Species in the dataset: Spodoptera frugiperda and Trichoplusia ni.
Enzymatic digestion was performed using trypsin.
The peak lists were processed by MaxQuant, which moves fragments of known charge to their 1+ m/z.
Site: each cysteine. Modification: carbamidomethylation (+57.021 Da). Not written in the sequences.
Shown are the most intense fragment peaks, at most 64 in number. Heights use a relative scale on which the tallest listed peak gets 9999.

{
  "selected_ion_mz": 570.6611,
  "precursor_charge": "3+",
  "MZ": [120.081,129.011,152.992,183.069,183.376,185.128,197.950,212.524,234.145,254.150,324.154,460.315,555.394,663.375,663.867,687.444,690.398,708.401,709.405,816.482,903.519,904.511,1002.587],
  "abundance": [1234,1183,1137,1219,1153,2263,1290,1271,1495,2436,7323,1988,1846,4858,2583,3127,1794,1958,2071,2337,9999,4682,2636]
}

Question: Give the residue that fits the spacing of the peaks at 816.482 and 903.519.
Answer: Between the peaks lies a gap of 87.037, matching serine (S), for which the residue mass is 87.032.

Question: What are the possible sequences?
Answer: IASLPPEVSEVQLLSK
ID confidence: secure
Could also be: none in contention

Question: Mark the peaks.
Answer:
b2	185.128
y2	234.145
b3-H2O	254.150
internal-PPE	324.154
y4	460.315
y12 2+	663.375
y6	687.444
b7	708.401
y7	816.482
y8	903.519
y9	1002.587

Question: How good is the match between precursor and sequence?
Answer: m/z calculated: 570.6610. Resulting error: +0.2 ppm.